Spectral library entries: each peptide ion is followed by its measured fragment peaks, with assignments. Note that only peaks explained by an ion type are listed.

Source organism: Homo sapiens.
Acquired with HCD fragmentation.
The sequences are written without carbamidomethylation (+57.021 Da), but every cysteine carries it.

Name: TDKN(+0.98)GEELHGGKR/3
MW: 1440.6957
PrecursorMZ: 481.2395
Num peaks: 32
110.071 28 immonium H
158.092 7 y(1)-NH3
173.055 8 int. N(+0.98)G
175.119 42 y(1)
187.071 6 int. GE
189.087 11 a(2)
217.082 12 b(2)
244.129 13 int. DK
277.661 41 y(5)++
302.098 14 int. N(+0.98)GE
334.203 8 y(6)++
360.234 9 y(3)
398.724 10 y(7)++
400.230 10 y(4)-NH3
409.213 9 y(11)+++
409.548 11 y(11)+++ isotope
417.256 100 y(4)
431.140 9 int. N(+0.98)GEE
447.557 15 y(12)+++
475.233 6 parent-H2O+++
491.757 32 y(9)++
537.289 6 y(5)-NH3
540.265 8 y(10)-H2O++
540.761 9 y(10)-NH3++
549.271 46 y(10)++
554.315 58 y(5)
613.318 21 y(11)++
667.396 15 y(6)
796.443 15 y(7)
888.398 6 b(8)
982.504 8 y(9)
1097.531 16 y(10)
Confidence: near certain, 99%

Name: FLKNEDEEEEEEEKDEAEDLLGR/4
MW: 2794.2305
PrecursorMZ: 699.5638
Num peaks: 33
102.055 86 immonium E
120.081 71 immonium F
175.119 13 y(1)
199.180 14 int. LL-CO
201.087 9 int. EA
227.067 9 int. ED-H2O
227.175 26 int. LL
231.097 8 int. EE-CO
232.140 75 y(2)
233.165 78 a(2)
241.082 24 int. EE-H2O
245.077 17 int. ED
259.093 34 int. EE
261.160 26 b(2)
298.103 12 int. DEA-H2O
316.114 14 int. DEA
345.225 100 y(3)
370.125 11 int. EEE-H2O
388.135 10 int. EEE
458.308 48 y(4)
487.214 7 int. KNED
494.224 22 b(8)-H2O++
573.336 82 y(5)
632.340 10 b(5)
702.378 50 y(6)
747.369 18 b(6)
773.417 17 y(7)
876.411 27 b(7)
987.438 6 b(8)-H2O
1005.452 21 b(8)
1017.484 10 y(9)
1018.490 10 y(9) isotope
1134.497 14 b(9)
Confidence: near certain, 99%

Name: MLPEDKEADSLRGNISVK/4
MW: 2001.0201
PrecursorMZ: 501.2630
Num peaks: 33
129.103 20 y(1)-H2O
130.087 13 y(1)-NH3
147.113 20 y(1)
199.108 18 int. PE-CO
217.138 95 a(2)
227.103 15 int. PE
244.130 3 int. DK
245.133 15 b(2)
246.183 6 y(2)
333.214 5 y(3)
342.130 11 int. PED
440.233 19 y(16)++++
440.483 18 y(16)++++ isotope
470.228 4 int. PEDK
472.933 3 y(13)+++
487.296 20 y(9)++
511.278 5 y(14)+++
544.810 5 y(10)++
554.287 5 y(15)+++
580.327 12 y(11)++
586.641 100 y(16)+++
599.269 4 int. PEDKE
624.337 4 y(17)+++
624.669 6 y(17)+++ isotope
635.841 3 y(12)-H2O++
644.849 12 y(12)++
708.897 11 y(13)++
766.409 29 y(14)++
821.927 6 y(15)-H2O++
830.932 17 y(15)++
831.431 20 y(15)++ isotope
973.579 3 y(9)
1159.649 3 y(11)
Confidence: near certain, 99%

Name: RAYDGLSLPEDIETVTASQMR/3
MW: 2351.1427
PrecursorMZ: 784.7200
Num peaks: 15
171.112 16 int. GL
175.119 19 y(1)
342.128 63 int. PED
521.250 21 y(4)
592.288 36 y(5)
693.331 80 y(6)
735.383 36 a(7)
745.370 12 b(7)-H2O
763.367 13 b(7)
792.405 38 y(7)
848.465 39 a(8)
876.459 100 b(8)
893.447 37 y(8)
1022.490 52 y(9)
1217.588 39 b(11)
Confidence: near certain, 99%